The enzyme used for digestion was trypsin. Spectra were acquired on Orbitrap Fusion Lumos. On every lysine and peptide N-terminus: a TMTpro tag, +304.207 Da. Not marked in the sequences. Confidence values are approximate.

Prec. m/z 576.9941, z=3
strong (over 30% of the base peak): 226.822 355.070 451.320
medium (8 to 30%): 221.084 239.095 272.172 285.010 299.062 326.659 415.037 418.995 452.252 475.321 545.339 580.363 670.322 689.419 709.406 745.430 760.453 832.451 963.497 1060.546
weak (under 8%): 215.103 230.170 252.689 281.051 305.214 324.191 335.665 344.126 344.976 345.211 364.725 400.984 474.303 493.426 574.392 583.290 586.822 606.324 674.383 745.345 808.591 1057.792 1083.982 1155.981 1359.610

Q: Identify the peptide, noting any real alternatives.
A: AVVDAM(ox)IEEK (confident)

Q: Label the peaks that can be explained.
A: y1 (451.320), b4 (689.419), b5 (760.453), y2 (580.363), b2 (475.321), y3 (709.406), b3 (574.392), whole tag (305.214)
Probably co-isolated: M(ox)MSPMSAEATVVR, charge 3, m/z 577.29; its peaks: y4 (474.303), y5 (545.339), b2 (583.290), b3 (670.322), y6 (674.383), y8 (832.451), y9 (963.497), y10 (1060.546)